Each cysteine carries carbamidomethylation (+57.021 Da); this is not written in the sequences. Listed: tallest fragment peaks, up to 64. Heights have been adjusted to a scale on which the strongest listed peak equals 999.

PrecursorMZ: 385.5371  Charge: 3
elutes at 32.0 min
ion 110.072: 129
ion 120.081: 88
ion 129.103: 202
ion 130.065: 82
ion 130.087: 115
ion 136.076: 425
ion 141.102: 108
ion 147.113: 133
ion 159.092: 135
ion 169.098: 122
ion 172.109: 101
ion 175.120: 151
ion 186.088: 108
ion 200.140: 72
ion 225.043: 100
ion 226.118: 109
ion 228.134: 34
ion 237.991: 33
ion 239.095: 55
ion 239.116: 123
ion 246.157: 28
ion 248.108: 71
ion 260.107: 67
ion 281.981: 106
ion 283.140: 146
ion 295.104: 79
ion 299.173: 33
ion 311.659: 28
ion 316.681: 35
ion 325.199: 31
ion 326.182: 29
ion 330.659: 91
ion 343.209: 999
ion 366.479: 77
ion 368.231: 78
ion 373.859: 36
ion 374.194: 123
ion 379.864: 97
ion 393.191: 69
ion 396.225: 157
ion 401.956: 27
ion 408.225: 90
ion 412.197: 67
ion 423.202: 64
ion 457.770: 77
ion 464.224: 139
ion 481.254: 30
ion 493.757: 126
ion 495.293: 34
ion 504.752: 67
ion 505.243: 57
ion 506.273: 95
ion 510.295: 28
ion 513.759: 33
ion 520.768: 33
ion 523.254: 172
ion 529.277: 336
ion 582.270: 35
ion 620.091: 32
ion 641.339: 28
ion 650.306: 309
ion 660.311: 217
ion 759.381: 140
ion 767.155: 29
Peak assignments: y1 147.113, y3 408.225, y4 523.254, y5 660.311, y5^2+ 330.659, y6 759.381, y8^2+ 493.757, y9^2+ 529.277, b2 169.098, b3 283.140, b4 396.225, b5 495.293, b6^2+ 316.681, b7^2+ 374.194, b9^2+ 504.752, y1-H2O 129.103, y1-NH3 130.087, y4-H2O 505.243, y9-NH3^2+ 520.768, a2 141.102, a4 368.231, precursor-NH3^3+ 379.864, ANI internal 299.173, imm(H) 110.072, imm(F) 120.081
Candidate peptides:
* PANIVHDFNK [confident, 99%]
Molecular formula: C52H79N15O15 | Cleavages seen: 8 of 9 | Source protein: Integral membrane protein 2B (ITM2B, Q9Y287) | Taxon: Homo sapiens | Measured neutral mass: 1153.589 Da

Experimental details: Sample from Homo sapiens. Fragmentation type: HCD.